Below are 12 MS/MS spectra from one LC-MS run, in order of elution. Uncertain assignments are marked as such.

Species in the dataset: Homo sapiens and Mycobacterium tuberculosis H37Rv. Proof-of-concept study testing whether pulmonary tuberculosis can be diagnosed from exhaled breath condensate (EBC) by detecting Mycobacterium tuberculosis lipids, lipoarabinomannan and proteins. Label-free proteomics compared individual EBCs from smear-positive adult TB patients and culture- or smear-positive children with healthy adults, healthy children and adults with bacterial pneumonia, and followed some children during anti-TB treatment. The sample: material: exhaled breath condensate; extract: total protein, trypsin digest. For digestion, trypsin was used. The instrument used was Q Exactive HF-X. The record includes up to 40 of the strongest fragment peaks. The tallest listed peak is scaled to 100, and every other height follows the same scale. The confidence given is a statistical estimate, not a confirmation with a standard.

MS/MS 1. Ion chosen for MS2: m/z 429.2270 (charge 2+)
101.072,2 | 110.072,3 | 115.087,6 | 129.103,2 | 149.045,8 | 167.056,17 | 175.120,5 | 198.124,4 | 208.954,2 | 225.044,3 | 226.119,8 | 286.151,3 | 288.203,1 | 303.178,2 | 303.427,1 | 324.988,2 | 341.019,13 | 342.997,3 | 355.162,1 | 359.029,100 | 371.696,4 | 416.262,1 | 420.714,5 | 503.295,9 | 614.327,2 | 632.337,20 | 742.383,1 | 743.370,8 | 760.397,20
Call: PQESIQR - 99%
Elemental formula: C35H60N12O13
Fragment annotation: 101.07: imm. Q, 175.12: y1+, 198.12: a2+, 226.12: b2+, 286.15: y2-NH3+, 303.18: y2+, 355.16: b3+, 371.70: y6-H2O++, 416.26: y3+, 420.71: prec-NH3++, 503.30: y4+, 614.33: y5-H2O+, 632.34: y5+, 742.38: y6-H2O+, 743.37: y6-NH3+, 760.40: y6+

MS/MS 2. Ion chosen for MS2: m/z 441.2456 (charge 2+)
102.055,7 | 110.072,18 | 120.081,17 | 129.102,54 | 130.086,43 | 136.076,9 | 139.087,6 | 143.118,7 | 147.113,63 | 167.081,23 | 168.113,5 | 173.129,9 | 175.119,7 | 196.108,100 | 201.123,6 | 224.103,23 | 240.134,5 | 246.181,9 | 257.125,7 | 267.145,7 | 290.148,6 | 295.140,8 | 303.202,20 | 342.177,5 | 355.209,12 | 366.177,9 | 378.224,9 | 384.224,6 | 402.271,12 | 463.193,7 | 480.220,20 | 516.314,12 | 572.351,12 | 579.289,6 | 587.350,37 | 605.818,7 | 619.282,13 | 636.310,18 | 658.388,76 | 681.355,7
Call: GS[-18.0106]PAANVGVK - 90%
Elemental formula: C38H64N12O12
Fragment annotation: 129.10: y1-H2O+, 130.09: y1-NH3+, 139.09: int(S[-18.0106]P-CO), 147.11: y1+, 167.08: int(S[-18.0106]P), 196.11: a3+, 224.10: b3+, 240.13: int(PAA), 246.18: y2+, 257.13: int(AAN), 267.15: a4+, 295.14: b4+, 303.20: y3+, 342.18: int(ANVG), 366.18: b5+, 378.22: y8++, 402.27: y4+, 463.19: b6-NH3+, 480.22: b6+, 516.31: y5+, 579.29: b7+, 587.35: y6+, 619.28: b8-NH3+, 636.31: b8+, 658.39: y7+

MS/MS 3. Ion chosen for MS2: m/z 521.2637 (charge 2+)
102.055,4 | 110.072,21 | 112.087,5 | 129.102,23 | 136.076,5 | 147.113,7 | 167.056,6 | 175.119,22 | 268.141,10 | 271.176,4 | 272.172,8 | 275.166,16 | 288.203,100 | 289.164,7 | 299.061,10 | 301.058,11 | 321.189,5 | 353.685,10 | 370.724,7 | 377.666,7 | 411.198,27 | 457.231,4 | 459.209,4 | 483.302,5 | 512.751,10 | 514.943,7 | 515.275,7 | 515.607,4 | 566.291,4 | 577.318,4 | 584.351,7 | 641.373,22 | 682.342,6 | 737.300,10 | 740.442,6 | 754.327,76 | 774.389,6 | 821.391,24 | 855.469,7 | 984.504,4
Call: QK[+162.0528]GYDIR - 20%; QK[+162.0528]GYDLR - 20%
Leucine and isoleucine cannot be told apart here.
Fragment annotation (first sequence): 112.09: imm. R-NH3, 136.08: imm. Y, 175.12: y1+, 271.18: y2-NH3+, 288.20: y2+, 377.67: b5++, 457.23: y6++, 459.21: b3-NH3+, 512.75: prec-NH3++, 566.29: y4+, 737.30: b5-NH3+, 754.33: b5+

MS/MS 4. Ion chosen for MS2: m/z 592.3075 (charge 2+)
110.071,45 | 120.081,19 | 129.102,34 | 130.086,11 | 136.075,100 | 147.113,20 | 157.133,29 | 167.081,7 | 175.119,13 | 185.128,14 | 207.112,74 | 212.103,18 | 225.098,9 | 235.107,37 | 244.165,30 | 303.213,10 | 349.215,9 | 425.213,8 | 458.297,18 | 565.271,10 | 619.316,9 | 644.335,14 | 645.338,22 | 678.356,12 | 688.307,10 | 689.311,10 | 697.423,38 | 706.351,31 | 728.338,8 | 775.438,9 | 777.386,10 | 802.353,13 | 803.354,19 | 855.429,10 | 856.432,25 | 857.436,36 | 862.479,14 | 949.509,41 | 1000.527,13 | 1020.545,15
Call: YASSAN[-17.0265]LHLPK - 70%
Fragment annotation: 110.07: imm. H, 129.10: y1-H2O+, 130.09: y1-NH3+, 136.08: imm. Y, 147.11: y1+, 207.11: a2+, 235.11: b2+, 244.17: y2+, 775.44: y7+, 862.48: y8+, 949.51: y9+, 1020.55: y10+

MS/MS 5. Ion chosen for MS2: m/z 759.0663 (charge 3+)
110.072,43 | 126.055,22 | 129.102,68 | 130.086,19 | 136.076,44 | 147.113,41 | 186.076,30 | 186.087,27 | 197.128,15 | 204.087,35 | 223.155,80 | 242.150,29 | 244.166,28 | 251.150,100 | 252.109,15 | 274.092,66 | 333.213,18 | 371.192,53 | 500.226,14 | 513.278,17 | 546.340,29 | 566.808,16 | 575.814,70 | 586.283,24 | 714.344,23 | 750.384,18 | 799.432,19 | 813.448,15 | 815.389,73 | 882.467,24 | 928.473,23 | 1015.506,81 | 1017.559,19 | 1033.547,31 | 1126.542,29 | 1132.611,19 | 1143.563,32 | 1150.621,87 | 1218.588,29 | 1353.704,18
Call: HIPVVTQGSNVQSLTQDD[-18.0106]GVAK - 20%; HIPVVTQGSNVQSLTQD[-18.0106]DGVAK - 20%
The site of the modification is ambiguous.
Fragment annotation (first sequence): 110.07: imm. H, 129.10: y1-H2O+, 130.09: y1-NH3+, 147.11: y1+, 186.09: int(QG), 197.13: int(PV), 223.16: a2+, 251.15: b2+, 546.34: b5+, 566.81: b11++, 586.28: y6+, 714.34: y7+, 815.39: y8+, 928.47: y9+, 1015.51: y10+, 1033.55: b10+, 1126.54: y11-NH3+, 1132.61: b11+, 1143.56: y11+

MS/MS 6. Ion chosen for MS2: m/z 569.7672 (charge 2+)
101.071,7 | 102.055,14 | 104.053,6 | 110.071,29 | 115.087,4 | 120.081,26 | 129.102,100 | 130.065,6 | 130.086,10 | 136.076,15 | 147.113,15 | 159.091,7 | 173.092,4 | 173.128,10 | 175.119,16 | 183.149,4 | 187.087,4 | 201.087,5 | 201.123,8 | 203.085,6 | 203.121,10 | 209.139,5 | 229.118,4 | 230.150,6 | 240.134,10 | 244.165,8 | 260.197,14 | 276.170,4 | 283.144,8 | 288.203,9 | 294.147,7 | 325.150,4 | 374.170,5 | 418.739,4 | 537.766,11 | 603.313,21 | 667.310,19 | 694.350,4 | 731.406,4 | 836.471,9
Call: [+27.9949]-WEKPFEM[+15.9949]K - 40%
Fragment annotation: 102.06: imm. E, 104.05: imm. M, 120.08: imm. F, 129.10: y1-H2O+, 130.09: y1-NH3+, 147.11: y1+, 159.09: imm. W, 187.09: a1+, 230.15: y2-CH4SO+, 294.15: y2+, 325.15: y5-H2O++, 374.17: int(PFE), 537.77: prec-CH4SO++, 603.31: y5-CH4SO+, 667.31: y5+, 731.41: y6-CH4SO+

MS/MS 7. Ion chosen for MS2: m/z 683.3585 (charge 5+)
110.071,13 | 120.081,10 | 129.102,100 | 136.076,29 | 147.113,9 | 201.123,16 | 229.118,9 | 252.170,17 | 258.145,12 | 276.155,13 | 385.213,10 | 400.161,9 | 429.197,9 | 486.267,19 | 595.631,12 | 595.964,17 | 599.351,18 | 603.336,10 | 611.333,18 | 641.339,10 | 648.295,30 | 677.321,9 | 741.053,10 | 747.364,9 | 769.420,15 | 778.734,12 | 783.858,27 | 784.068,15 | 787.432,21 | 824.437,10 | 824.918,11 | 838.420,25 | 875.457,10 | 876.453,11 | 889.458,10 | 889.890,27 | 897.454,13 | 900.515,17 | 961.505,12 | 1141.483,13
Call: no confident match

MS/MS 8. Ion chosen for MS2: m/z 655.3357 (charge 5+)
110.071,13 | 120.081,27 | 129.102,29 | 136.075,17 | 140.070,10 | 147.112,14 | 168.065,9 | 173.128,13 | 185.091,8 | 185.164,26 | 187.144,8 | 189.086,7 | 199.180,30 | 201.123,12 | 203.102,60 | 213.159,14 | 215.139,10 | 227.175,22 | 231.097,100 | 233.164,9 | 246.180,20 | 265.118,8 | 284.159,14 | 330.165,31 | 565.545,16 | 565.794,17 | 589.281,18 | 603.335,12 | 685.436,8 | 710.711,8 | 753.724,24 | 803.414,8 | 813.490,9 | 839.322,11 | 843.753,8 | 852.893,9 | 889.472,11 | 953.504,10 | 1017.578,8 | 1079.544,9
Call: not identified

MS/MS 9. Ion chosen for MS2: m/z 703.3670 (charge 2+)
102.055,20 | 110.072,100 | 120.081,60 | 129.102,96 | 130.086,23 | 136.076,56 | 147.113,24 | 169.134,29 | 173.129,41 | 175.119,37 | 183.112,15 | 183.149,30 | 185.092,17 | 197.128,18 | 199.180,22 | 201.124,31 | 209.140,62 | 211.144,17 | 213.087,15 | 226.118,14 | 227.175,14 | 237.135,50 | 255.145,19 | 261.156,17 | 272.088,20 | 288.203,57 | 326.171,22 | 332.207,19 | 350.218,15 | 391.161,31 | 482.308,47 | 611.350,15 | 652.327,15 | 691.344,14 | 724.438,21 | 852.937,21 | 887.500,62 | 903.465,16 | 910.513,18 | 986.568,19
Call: none found

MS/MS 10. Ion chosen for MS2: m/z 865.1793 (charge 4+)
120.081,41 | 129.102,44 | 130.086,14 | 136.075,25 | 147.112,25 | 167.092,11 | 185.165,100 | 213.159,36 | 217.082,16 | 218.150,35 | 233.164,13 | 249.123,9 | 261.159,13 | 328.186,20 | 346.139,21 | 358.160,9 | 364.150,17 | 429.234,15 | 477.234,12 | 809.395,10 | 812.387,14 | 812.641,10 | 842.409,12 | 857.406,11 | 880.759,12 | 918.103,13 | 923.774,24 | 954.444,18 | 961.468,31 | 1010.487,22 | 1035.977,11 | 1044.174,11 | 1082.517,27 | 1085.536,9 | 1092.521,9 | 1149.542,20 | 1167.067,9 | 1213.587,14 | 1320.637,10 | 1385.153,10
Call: LVDTFLEDVKNLYH[+57.0215]SEAFSINFRDAEEAK - 65%
Fragment annotation: 120.08: imm. F, 129.10: y1-H2O+, 130.09: y1-NH3+, 136.08: imm. Y, 147.11: y1+, 185.17: a2+, 213.16: b2+, 217.08: int(DT), 218.15: y2+, 233.16: int(FL-CO), 249.12: int(TF), 261.16: int(FL), 328.19: b3+, 346.14: int(DTF-H2O), 358.16: int(LED), 364.15: int(DTF), 429.23: b4+, 477.23: int(DTFL), 809.40: y20+++, 842.41: y21+++, 857.41: y15++, 923.77: y23+++, 954.44: y16++, 961.47: y24+++, 1010.49: y25+++, 1035.98: y17++, 1044.17: y26+++, 1082.52: y27+++, 1092.52: y18++, 1149.54: y19++, 1213.59: y20++, 1385.15: y23++

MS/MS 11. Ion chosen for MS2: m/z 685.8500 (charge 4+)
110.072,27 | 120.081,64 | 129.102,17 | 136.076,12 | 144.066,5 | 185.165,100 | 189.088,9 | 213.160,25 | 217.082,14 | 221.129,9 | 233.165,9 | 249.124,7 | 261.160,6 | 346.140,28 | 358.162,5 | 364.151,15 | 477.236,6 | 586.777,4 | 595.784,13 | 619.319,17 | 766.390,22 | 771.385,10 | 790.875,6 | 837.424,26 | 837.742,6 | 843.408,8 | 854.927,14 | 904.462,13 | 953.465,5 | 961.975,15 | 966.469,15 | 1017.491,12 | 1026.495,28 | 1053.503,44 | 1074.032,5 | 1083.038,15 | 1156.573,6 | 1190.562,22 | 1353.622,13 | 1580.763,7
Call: LVDTFLEDVKNLYHSEAFSIN[-17.0265]FR - 70%
Fragment annotation: 110.07: imm. H, 120.08: imm. F, 136.08: imm. Y, 185.17: a2+, 189.09: int(DT-CO), 213.16: b2+, 217.08: int(DT), 221.13: int(TF-CO), 233.17: int(FL-CO), 249.12: int(TF), 261.16: int(FL), 346.14: int(DTF-H2O), 358.16: int(LED), 364.15: int(DTF), 477.24: int(DTFL), 586.78: y10-H2O++, 595.78: y10++, 619.32: y5+, 766.39: y6+, 771.39: y19+++, 790.88: y13++, 837.42: y7+, 843.41: y21+++, 854.93: y14++, 904.46: y15++, 953.47: y16-NH3++, 961.98: y16++, 966.47: y8+, 1017.49: y17-H2O++, 1026.50: y17++, 1053.50: y9+, 1074.03: y18-H2O++, 1083.04: y18++, 1156.57: y19++, 1190.56: y10+, 1353.62: y11+, 1580.76: y13+

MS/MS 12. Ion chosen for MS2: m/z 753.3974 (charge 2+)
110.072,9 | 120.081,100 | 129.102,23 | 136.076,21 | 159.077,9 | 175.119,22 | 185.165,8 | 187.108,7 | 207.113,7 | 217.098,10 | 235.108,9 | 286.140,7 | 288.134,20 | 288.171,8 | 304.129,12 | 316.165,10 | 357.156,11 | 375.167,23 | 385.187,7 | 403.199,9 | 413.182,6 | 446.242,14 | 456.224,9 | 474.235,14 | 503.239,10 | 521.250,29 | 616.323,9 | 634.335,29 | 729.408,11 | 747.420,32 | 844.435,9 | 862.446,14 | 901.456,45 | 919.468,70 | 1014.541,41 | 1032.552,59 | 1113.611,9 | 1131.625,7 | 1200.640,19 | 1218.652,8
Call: ASFS[-18.0106]VLGDILGSAMR - 85%
Elemental formula: C66H108N18O20S
Fragment annotation: 120.08: imm. F, 159.08: b2+, 175.12: y1+, 207.11: int(SF-CO), 217.10: int(FS[-18.0106]), 235.11: int(SF), 286.14: int(LGD), 288.13: b3-H2O+, 304.13: int(SFS[-18.0106]), 316.17: int(FS[-18.0106]V), 357.16: b4-H2O+, 375.17: b4+, 403.20: int(SFS[-18.0106]V), 446.24: a5+, 456.22: b5-H2O+, 474.24: b5+, 503.24: y5-H2O+, 521.25: y5+, 616.32: y6-H2O+, 634.34: y6+, 729.41: y7-H2O+, 747.42: y7+, 844.44: y8-H2O+, 862.45: y8+, 901.46: y9-H2O+, 919.47: y9+, 1014.54: y10-H2O+, 1032.55: y10+, 1113.61: y11-H2O+, 1131.63: y11+